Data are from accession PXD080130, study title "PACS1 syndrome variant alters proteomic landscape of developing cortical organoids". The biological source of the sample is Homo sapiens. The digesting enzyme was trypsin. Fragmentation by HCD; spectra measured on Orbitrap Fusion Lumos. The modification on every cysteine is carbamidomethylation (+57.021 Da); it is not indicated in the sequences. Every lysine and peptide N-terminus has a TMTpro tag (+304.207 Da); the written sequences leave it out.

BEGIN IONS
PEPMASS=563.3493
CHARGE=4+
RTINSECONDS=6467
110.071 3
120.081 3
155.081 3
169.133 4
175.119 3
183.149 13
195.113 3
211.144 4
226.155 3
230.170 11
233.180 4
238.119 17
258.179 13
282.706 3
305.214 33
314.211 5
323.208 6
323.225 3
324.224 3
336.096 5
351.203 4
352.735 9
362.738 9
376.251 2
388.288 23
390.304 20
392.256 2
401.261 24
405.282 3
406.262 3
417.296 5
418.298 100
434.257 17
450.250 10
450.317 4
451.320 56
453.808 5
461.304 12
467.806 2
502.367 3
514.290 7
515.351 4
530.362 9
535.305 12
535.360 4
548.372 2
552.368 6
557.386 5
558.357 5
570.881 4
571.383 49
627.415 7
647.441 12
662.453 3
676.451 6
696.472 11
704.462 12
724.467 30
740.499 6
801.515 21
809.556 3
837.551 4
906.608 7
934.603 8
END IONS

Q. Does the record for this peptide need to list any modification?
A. Yes, report phosphorylation on T10.

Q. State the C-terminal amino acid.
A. That is lysine (K).

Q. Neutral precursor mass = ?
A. 2249.368 Da, which is the difference m/z − 1.00728 multiplied by 4.

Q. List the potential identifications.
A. LPPPKPLPGT[Phospho]LK (confident, 99%)

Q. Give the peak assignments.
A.
mz,ion
155.081,int PG
183.149,int PL-CO
195.113,int PP
211.144,int PL
282.706,y2 2+
305.214,tag ion
324.224,y3-H3PO4 2+
336.096,int PGT[Phospho]
352.735,y4-H3PO4 2+
390.304,a1
401.261,y5-H3PO4 2+
418.298,b1
450.250,y5 2+
451.320,y1
502.367,int PK-CO
515.351,b2
530.362,int PK
571.383,b5 2+
627.415,int PPK
647.441,y3-H3PO4
676.451,b7 2+
704.462,y4-H3PO4
724.467,int PPPK
740.499,int PKPL
801.515,y5-H3PO4
837.551,int PPKPL
934.603,int PPPKPL

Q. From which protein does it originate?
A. Disintegrin and metalloproteinase domain-containing protein 10 (ADAM10, O14672), residues 710 to 721.

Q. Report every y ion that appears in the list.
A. y1, y2 and y5.